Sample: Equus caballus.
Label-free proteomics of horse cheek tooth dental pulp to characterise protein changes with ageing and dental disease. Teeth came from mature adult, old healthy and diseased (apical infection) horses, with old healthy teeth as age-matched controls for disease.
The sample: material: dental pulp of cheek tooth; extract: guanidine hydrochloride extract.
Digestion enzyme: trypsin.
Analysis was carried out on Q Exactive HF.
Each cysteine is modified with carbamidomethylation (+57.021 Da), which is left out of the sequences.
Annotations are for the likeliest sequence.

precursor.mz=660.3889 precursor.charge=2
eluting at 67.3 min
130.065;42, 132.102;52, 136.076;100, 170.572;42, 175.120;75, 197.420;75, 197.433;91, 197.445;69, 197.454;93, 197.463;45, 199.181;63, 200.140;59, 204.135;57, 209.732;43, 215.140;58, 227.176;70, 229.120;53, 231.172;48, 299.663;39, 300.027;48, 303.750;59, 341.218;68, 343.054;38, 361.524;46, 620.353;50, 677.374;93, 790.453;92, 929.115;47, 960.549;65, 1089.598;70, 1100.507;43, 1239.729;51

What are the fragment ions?
y1 = 132.102, y2 = 231.172, b2 = 227.176, b5 = 620.353, b6 = 677.374, b7 = 790.453, b9 = 960.549, b10 = 1089.598, a2 = 199.181, int. GLLG = 341.218

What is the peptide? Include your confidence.
LLQQHGLLGEVI
How sure: secure, 99%
Alternatives: none

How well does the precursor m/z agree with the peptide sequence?
Expected m/z 660.3877; deviation +1.8 ppm.

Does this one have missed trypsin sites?
None were missed.

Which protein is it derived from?
Voltage-gated hydrogen channel 1 (HVCN1, A0A9L0RVV9), residues 306 to 317.